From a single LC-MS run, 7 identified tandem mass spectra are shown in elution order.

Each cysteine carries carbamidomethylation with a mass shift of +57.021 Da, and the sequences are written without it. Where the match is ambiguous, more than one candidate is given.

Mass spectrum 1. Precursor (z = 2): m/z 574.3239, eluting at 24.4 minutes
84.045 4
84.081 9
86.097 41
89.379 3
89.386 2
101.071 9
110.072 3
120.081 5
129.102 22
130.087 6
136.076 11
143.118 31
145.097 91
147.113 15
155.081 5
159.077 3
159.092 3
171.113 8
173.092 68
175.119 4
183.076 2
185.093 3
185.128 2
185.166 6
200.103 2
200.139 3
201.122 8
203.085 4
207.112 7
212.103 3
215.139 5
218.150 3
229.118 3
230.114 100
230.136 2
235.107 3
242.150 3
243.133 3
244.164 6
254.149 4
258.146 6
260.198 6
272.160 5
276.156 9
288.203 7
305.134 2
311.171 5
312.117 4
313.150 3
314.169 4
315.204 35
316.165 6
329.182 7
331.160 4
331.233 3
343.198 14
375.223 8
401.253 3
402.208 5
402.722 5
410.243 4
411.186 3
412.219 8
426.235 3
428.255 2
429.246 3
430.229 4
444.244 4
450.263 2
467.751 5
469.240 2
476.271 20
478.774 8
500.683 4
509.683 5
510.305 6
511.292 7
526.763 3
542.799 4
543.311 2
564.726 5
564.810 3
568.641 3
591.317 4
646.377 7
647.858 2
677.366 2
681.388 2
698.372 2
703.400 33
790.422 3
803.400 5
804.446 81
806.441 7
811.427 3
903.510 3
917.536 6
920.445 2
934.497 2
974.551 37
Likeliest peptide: TAGITGAVTVEK picked at isotope +1
Certainty: confident
Matched intensity: 74% | Taxon: Psylliodes chrysocephalus | Stretches of unproven order: T1-A2, A7-V8
Explained peaks: 84.045 = imm(E-H2O), 84.081 = imm(K-NH3), 86.097 = imm(L/I), 129.102 = y1-H2O+, 130.087 = y1-NH3+, 143.118 = int(GI-CO), 145.097 = a2+, 147.113 = y1+, 155.081 = b2-H2O+, 159.077 = int(TG), 171.113 = int(GI), 173.092 = b2+, 201.122 = int(VT), 212.103 = b3-H2O+, 215.139 = int(IT), 229.118 = int(VE), 230.114 = b3+, 242.150 = int(AGI), 254.149 = int(GIT-H2O), 258.146 = y2-H2O+, 272.160 = int(GIT), 276.156 = y2+, 315.204 = a4+, 329.182 = int(GITG), 343.198 = b4+, 375.223 = y3+, 402.722 = y8++, 426.235 = b5-H2O+, 444.244 = b5+, 450.263 = y9-H2O++, 476.271 = y4+, 478.774 = y10-H2O++, 646.377 = y6+, 703.400 = y7+, 804.446 = y8+, 917.536 = y9+, 974.551 = y10+

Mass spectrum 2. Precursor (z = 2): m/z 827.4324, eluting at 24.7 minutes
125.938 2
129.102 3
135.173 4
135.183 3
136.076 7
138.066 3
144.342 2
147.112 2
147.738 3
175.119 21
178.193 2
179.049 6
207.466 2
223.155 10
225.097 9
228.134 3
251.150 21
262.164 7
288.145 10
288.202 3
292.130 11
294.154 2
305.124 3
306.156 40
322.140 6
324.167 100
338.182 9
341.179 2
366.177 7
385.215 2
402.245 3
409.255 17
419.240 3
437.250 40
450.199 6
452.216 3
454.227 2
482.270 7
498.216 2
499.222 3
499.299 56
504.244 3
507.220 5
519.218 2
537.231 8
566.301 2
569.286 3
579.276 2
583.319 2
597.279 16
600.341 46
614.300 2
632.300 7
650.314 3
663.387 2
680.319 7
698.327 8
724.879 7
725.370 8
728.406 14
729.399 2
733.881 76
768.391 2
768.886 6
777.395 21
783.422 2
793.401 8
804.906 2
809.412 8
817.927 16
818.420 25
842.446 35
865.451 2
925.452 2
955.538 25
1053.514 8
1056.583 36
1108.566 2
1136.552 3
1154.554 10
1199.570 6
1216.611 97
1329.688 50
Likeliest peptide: VSHLCTLNQTPNIR picked at isotope +1
Certainty: confident
Matched intensity: 85% | Taxon: Psylliodes chrysocephalus | Stretches of unproven order: none
Explained peaks: 175.119 = y1+, 223.155 = int(HL-CO), 225.097 = int(SH), 228.134 = int(LN), 251.150 = int(HL), 288.202 = y2+, 306.156 = b3-H2O+, 324.167 = b3+, 338.182 = int(SHL), 385.215 = y3-NH3+, 402.245 = y3+, 409.255 = a4+, 419.240 = b4-H2O+, 437.250 = b4+, 454.227 = b8-H2O++, 482.270 = y4-NH3+, 498.216 = int(SHLC), 499.299 = y4+, 569.286 = a5+, 579.276 = b5-H2O+, 583.319 = y5-NH3+, 597.279 = b5+, 600.341 = y5+, 680.319 = b6-H2O+, 698.327 = b6+, 724.879 = y12-H2O++, 725.370 = y12-NH3++, 728.406 = y6+, 733.881 = y12++, 768.391 = y13-H2O++, 768.886 = y13-NH3++, 777.395 = y13++, 793.401 = b7-H2O+, 817.927 = parent-H2O++, 818.420 = parent-NH3++, 842.446 = y7+, 925.452 = b8+, 955.538 = y8+, 1053.514 = b9+, 1056.583 = y9+, 1136.552 = b10-H2O+, 1154.554 = b10+, 1199.570 = y10-NH3+, 1216.611 = y10+, 1329.688 = y11+

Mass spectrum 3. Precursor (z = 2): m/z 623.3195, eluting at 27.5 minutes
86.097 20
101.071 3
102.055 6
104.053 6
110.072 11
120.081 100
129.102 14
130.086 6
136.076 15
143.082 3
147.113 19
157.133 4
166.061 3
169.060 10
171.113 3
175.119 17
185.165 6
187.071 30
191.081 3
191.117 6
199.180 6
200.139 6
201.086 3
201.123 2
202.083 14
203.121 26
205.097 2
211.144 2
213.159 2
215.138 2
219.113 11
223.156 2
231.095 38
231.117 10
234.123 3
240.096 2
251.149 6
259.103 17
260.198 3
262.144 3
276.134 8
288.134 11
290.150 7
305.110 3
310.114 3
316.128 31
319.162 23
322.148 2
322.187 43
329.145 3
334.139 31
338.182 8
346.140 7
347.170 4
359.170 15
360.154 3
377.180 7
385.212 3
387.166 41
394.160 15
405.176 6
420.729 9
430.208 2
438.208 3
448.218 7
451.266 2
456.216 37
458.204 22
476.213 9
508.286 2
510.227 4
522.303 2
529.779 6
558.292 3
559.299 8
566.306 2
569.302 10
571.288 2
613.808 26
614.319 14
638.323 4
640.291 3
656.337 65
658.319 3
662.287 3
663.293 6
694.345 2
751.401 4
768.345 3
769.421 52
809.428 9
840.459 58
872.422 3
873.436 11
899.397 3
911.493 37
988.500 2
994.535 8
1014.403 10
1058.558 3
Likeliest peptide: EGFAAISIHGDK picked at isotope +1
Certainty: confident
Matched intensity: 67% | Taxon: Psylliodes chrysocephalus | Stretches of unproven order: none
Explained peaks: 86.097 = imm(L/I), 102.055 = a1+, 110.072 = imm(H), 120.081 = imm(F), 129.102 = y1-H2O+, 130.086 = y1-NH3+, 143.082 = int(AA), 147.113 = y1+, 169.060 = b2-H2O+, 187.071 = b2+, 191.117 = int(FA-CO), 201.123 = int(IS), 205.097 = int(GF), 219.113 = int(FA), 223.156 = int(IH-CO), 251.149 = int(IH), 262.144 = y2+, 276.134 = int(GFA), 290.150 = int(FAA), 310.114 = int(HGD), 316.128 = b3-H2O+, 319.162 = y3+, 334.139 = b3+, 338.182 = int(SIH), 347.170 = int(GFAA), 377.180 = a4+, 385.212 = y7++, 387.166 = b4-H2O+, 405.176 = b4+, 420.729 = y8++, 438.208 = y4-H2O+, 448.218 = a5+, 451.266 = int(ISIH), 456.216 = y4+, 458.204 = b5-H2O+, 476.213 = b5+, 529.779 = y10++, 558.292 = y11++, 569.302 = y5+, 571.288 = b6-H2O+, 613.808 = parent-H2O++, 638.323 = y6-H2O+, 656.337 = y6+, 658.319 = b7-H2O+, 751.401 = y7-H2O+, 769.421 = y7+, 840.459 = y8+, 911.493 = y9+, 1058.558 = y10+

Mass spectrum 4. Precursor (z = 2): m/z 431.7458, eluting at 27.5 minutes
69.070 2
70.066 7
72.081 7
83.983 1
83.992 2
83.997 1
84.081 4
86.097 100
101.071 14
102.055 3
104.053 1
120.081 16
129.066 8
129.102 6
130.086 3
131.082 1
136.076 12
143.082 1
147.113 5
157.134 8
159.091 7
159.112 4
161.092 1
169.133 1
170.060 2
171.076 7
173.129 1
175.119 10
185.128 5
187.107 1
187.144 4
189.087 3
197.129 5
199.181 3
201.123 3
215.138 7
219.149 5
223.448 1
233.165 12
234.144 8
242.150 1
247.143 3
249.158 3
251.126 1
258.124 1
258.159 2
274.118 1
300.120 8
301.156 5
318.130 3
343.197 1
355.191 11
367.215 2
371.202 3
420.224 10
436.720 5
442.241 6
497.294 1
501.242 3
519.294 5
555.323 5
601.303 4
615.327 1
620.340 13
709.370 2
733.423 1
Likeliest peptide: GAITVWSK picked at isotope +1
Certainty: confident
Matched intensity: 58% | Taxon: Psylliodes chrysocephalus | Stretches of unproven order: G1-A2
Explained peaks: 72.081 = imm(V), 84.081 = imm(K-NH3), 86.097 = imm(L/I), 101.071 = a2+, 129.066 = b2+, 129.102 = y1-H2O+, 130.086 = y1-NH3+, 147.113 = y1+, 157.134 = int(AI-CO), 159.091 = imm(W), 173.129 = int(TV-CO), 185.128 = int(AI), 187.144 = int(IT-CO), 197.129 = int(IT-H2O), 201.123 = int(TV), 215.138 = int(IT), 234.144 = y2+, 242.150 = b3+, 274.118 = int(WS), 343.197 = b4+, 367.215 = y6++, 420.224 = y3+, 519.294 = y4+, 620.340 = y5+, 733.423 = y6+

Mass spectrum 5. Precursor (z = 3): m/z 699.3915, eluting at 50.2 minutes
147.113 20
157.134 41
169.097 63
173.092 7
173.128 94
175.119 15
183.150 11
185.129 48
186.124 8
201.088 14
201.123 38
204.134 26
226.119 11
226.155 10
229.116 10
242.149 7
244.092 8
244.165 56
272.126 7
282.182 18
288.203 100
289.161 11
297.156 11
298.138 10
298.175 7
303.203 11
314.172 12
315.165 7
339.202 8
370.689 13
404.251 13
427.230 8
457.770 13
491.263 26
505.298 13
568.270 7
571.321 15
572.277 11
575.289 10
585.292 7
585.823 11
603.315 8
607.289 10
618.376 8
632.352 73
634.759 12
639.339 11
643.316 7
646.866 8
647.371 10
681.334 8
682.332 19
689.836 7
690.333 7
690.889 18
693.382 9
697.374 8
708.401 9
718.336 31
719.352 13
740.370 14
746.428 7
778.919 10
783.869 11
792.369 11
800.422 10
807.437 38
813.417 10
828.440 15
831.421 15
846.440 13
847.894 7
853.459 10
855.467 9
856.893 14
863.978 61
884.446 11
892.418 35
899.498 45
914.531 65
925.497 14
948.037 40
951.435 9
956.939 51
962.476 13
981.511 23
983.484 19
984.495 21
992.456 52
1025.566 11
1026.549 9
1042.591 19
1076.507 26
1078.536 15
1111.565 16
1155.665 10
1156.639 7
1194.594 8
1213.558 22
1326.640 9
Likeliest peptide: SLPALGYTHLQPAQLTTVGK picked at isotope +1
Certainty: confident
Matched intensity: 35% | Taxon: Psylliodes chrysocephalus | Stretches of unproven order: S1-L2, Y7-T8, P12-Q14
Explained peaks: 147.113 = y1+, 173.128 = a2+, 186.124 = y2-H2O+, 201.123 = b2+, 204.134 = y2+, 242.149 = int(ALG), 282.182 = int(LPA), 297.156 = int(QPA), 298.175 = b3+, 303.203 = y3+, 339.202 = int(LQP), 404.251 = y4+, 457.770 = y9++, 505.298 = y5+, 603.315 = int(PALGYT), 618.376 = y6+, 632.352 = y18+++, 646.866 = y12++, 647.371 = y12++ iso1, 693.382 = parent-NH3+++, 778.919 = y14++, 807.437 = y15++, 855.467 = y16-NH3++, 863.978 = y16++, 899.498 = y17++, 914.531 = y9+, 1025.566 = y10-NH3+, 1042.591 = y10+, 1155.665 = y11+

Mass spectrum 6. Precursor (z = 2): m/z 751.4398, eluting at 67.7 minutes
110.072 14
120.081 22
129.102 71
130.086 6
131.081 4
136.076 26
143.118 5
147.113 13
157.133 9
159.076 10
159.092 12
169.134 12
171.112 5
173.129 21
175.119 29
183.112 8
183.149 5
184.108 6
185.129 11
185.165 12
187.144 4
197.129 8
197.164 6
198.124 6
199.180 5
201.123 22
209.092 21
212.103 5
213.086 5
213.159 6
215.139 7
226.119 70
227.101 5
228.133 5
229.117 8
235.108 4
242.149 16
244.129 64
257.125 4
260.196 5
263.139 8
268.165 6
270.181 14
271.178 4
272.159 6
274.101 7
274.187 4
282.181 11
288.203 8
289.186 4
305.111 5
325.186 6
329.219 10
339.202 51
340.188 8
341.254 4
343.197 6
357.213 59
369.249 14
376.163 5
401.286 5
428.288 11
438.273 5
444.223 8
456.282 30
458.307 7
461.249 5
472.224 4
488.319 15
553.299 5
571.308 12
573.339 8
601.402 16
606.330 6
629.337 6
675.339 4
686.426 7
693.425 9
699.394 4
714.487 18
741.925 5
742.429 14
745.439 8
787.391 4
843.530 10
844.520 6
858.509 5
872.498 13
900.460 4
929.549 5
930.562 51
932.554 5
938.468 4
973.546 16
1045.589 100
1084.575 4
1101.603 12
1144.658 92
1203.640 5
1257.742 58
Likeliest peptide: DKLVDSEILSILR picked at isotope +1
Certainty: confident
Matched intensity: 59% | Taxon: Psylliodes chrysocephalus | Stretches of unproven order: none
Explained peaks: 173.129 = int(LS-CO), 175.119 = y1+, 183.112 = int(LS-H2O), 185.165 = int(LV-CO), 201.123 = int(LS), 213.159 = int(LV), 226.119 = b2-H2O+, 227.101 = b2-NH3+, 244.129 = b2+, 271.178 = y2-NH3+, 288.203 = y2+, 329.219 = a3+, 339.202 = b3-H2O+, 340.188 = b3-NH3+, 341.254 = int(KLV), 357.213 = b3+, 401.286 = y3+, 428.288 = a4+, 438.273 = b4-H2O+, 456.282 = b4+, 488.319 = y4+, 553.299 = b5-H2O+, 571.308 = b5+, 601.402 = y5+, 693.425 = y12++, 714.487 = y6+, 741.925 = parent-H2O++, 742.429 = parent-NH3++, 843.530 = y7+, 900.460 = b8+, 930.562 = y8+, 1045.589 = y9+, 1144.658 = y10+, 1257.742 = y11+

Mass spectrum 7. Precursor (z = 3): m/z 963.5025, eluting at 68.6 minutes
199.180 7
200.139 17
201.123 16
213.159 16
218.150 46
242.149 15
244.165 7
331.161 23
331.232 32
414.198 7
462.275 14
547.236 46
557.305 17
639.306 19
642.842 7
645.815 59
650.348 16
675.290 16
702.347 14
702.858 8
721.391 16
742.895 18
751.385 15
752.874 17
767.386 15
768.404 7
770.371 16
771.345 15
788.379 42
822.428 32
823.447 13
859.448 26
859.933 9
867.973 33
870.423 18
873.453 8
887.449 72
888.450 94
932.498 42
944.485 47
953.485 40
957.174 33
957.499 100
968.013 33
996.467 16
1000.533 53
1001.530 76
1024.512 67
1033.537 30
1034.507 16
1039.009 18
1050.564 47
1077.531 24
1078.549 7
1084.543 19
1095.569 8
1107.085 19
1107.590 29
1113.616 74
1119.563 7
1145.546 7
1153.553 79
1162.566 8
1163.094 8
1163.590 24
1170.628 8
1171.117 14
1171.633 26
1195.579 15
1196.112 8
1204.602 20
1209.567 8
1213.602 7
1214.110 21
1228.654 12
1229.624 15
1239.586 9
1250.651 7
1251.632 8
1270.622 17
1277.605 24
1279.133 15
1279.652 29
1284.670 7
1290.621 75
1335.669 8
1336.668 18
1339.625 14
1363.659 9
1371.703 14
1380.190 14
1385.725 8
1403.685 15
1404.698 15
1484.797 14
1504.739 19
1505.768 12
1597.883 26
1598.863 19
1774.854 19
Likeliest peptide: KSDTDQLVLIGGGVTLHEAMTASTMLAK picked at isotope +1
Certainty: confident
Matched intensity: 82% | Taxon: Psylliodes chrysocephalus | Stretches of unproven order: A27-K28
Explained peaks: 200.139 = y2-H2O+, 201.123 = y2-NH3+, 213.159 = int(LV), 218.150 = y2+, 242.149 = int(QL), 331.161 = b3+, 331.232 = y3+, 414.198 = b4-H2O+, 462.275 = y4+, 547.236 = b5+, 557.305 = b10++, 642.842 = b13++, 645.815 = y12++, 650.348 = y6+, 675.290 = b6+, 702.347 = y13++, 721.391 = y7+, 742.895 = b15++, 752.874 = y14++, 770.371 = b7-H2O+, 771.345 = b7-NH3+, 788.379 = b7+, 822.428 = y8+, 859.448 = y17++, 867.973 = b17++, 870.423 = b8-NH3+, 887.449 = b8+, 888.450 = b8+ iso1, 932.498 = b18++, 944.485 = y19++, 953.485 = y9+, 957.174 = parent-H2O+++, 957.499 = parent-NH3+++, 968.013 = b19++, 1000.533 = b9+, 1001.530 = b9+ iso1, 1024.512 = y10+, 1033.537 = b20++, 1050.564 = y21++, 1107.085 = y22++, 1107.590 = y22++ iso1, 1113.616 = b10+, 1119.563 = b22++, 1153.553 = y11+, 1163.094 = b23++, 1163.590 = b23++ iso1, 1170.628 = b11+, 1171.117 = y23++, 1171.633 = b11+ iso1, 1204.602 = b24-H2O++, 1213.602 = b24++, 1214.110 = b24++ iso1, 1228.654 = y24++, 1270.622 = b25-NH3++, 1279.133 = b25++, 1284.670 = b13+, 1290.621 = y12+, 1335.669 = b26++, 1336.668 = y26++, 1371.703 = y27-NH3++, 1380.190 = y27++, 1403.685 = y13+, 1404.698 = y13+ iso1, 1484.797 = b15+, 1504.739 = y14+, 1597.883 = b16+, 1774.854 = y18+

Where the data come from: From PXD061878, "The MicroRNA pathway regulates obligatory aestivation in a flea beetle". Sample species: Psylliodes chrysocephalus. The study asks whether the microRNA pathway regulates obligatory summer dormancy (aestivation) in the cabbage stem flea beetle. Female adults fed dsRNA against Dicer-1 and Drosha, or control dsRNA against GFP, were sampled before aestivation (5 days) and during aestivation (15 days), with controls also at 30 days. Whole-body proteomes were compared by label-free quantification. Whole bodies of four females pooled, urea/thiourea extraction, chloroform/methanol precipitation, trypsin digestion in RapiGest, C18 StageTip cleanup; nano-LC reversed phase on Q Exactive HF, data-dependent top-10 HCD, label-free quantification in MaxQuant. Recorded for this sample: material: whole body, adult females (pool of 4). enzyme=trypsin. Fragmentation type: HCD.